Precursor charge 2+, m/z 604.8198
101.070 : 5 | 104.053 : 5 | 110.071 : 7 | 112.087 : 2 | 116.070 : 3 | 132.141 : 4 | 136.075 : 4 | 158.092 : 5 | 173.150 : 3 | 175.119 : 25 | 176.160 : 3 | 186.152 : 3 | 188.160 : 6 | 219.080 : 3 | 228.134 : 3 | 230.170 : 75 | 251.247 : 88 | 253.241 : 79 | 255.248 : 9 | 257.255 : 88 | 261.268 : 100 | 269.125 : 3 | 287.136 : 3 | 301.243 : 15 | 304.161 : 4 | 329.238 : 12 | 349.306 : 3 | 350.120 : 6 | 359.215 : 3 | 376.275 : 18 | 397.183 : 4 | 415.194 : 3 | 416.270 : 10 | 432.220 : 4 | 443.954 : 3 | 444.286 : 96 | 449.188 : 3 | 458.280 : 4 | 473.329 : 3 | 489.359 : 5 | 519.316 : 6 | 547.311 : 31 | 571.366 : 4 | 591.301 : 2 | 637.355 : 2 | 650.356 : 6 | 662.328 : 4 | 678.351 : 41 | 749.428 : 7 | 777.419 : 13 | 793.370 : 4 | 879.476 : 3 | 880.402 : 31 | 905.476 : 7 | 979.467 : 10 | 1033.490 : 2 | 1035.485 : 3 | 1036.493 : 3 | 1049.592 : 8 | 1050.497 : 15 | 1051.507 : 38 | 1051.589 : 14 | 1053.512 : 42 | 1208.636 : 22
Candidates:
- [+229.1629]-VSMMVQER, 0.99
Formula: C47[13C]4H90N13[15N]O15S2
Calculated monoisotopic mass: 1207.6256 Da
Precursor error: -0.5 ppm
Share of listed intensity explained: 34%
Backbone bonds with an ion: 7 of 7
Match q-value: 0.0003
Residues the ladder does not order: none
Fragment ions:
101.070 : 5 "Q immonium" | 104.053 : 5 "M immonium" | 110.071 : 7 "?" | 112.087 : 2 "R-NH3 immonium" | 116.070 : 3 "?" | 132.141 : 4 "?" | 136.075 : 4 "?" | 158.092 : 5 "y1-NH3" | 173.150 : 3 "?" | 175.119 : 25 "y1" | 176.160 : 3 "?" | 186.152 : 3 "?" | 188.160 : 6 "?" | 219.080 : 3 "?" | 228.134 : 3 "?" | 230.170 : 75 "whole tag" | 251.247 : 88 "?" | 253.241 : 79 "?" | 255.248 : 9 "?" | 257.255 : 88 "?" | 261.268 : 100 "?" | 269.125 : 3 "?" | 287.136 : 3 "y2-NH3" | 301.243 : 15 "a1" | 304.161 : 4 "y2" | 329.238 : 12 "b1" | 349.306 : 3 "?" | 350.120 : 6 "SMM internal" | 359.215 : 3 "?" | 376.275 : 18 "?" | 397.183 : 4 "?" | 415.194 : 3 "y3-NH3" | 416.270 : 10 "b2" | 432.220 : 4 "y3" | 443.954 : 3 "?" | 444.286 : 96 "?" | 449.188 : 3 "SMMV internal" | 458.280 : 4 "?" | 473.329 : 3 "?" | 489.359 : 5 "?" | 519.316 : 6 "a3" | 547.311 : 31 "b3" | 571.366 : 4 "?" | 591.301 : 2 "?" | 637.355 : 2 "?" | 650.356 : 6 "a4" | 662.328 : 4 "y5" | 678.351 : 41 "b4" | 749.428 : 7 "a5" | 777.419 : 13 "b5" | 793.370 : 4 "y6" | 879.476 : 3 "?" | 880.402 : 31 "y7" | 905.476 : 7 "b6" | 979.467 : 10 "?" | 1033.490 : 2 "?" | 1035.485 : 3 "?" | 1036.493 : 3 "?" | 1049.592 : 8 "?" | 1050.497 : 15 "?" | 1051.507 : 38 "?" | 1051.589 : 14 "?" | 1053.512 : 42 "?" | 1208.636 : 22 "prec"

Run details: The sample originates from Mytilus galloprovincialis. Peptides were produced with trypsin as the protease. Acquired on LTQ Orbitrap Elite.